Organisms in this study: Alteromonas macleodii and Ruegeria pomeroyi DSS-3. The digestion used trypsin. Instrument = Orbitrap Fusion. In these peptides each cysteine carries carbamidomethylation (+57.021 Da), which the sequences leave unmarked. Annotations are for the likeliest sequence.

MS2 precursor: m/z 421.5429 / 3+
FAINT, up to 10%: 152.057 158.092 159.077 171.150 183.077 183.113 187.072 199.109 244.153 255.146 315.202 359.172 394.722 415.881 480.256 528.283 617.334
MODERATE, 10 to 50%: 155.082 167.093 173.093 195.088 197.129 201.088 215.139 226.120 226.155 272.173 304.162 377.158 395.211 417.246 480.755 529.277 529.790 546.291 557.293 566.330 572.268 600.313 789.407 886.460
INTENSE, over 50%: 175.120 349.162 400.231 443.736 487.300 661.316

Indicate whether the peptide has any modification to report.
Yes. Modification entry: cyclisation to pyroglutamate on the N-terminus.

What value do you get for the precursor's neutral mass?
1261.607 Da, where the mass equals 3 times (m/z − 1.00728).

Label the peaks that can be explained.
- 175.120: y1 +R
- 304.162: y2 +E
- 417.246: y3 +I
- 546.291: y4 +E
- 661.316: y5 +D
- 789.407: y6 +K
- 395.211: y6++
- 886.460: y7 +P
- 443.736: y7++
- 183.077: b2 +(pyro)-QA
- 377.158: b4 +GH
- 359.172: b7++ +PKD
- 158.092: y1-NH3
- 528.283: y4-H2O
- 155.082: a2
- 349.162: a4
- 167.093: int. GH-CO
- 195.088: int. GH
- 226.155: int. PK

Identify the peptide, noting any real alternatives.
(pyro)-QAGHPKDEIER
Est. probability: 0.99

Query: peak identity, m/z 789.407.
The peak at m/z 789.407 comes from y6, that is, the last 6 residues (KDEIER), charge 1+.

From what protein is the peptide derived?
Sugar ABC transporter, ATP-binding protein (SPO1835, Q5LSD3, Ruegeria pomeroyi), residues 102 to 112.

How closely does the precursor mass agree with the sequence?
Error in ppm: +1.4 (calculated m/z 421.5423).